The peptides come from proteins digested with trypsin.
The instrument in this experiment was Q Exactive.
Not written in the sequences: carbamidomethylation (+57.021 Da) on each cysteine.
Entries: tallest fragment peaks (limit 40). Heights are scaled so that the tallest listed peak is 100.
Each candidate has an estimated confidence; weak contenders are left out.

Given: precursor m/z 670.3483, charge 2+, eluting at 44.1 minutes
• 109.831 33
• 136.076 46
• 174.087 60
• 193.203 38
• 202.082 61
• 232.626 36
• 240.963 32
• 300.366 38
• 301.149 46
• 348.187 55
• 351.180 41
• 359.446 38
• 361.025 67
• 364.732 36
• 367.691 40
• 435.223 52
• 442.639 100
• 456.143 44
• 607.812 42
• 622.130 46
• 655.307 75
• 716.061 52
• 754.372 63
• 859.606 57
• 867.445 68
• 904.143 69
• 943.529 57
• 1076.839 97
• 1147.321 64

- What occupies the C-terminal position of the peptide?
  Lysine [K].

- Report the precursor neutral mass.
  The value is 1338.682 Da, the product of (m/z − 1.00728) and 2.

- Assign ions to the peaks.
  136.076: Imm-Y | 174.087: a2 | 202.082: b2 | 301.149: b3 | 348.187: y4 | 435.223: y5 | 655.307: y7 | 754.372: y8 | 867.445: y9

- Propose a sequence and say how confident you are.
  NSVTALVGYSGSGK, almost certain, 99%

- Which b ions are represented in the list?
  b2 and b3.

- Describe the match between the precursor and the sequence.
  The mass error is +3.1 ppm, as the calculated m/z is 670.3462.

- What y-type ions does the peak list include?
  y4, y5, y7, y8 and y9.

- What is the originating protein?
  ABC transporter ATP-binding protein (HMPREF9195_02169, A0AA87NSK5, Treponema medium), residues 369 to 382.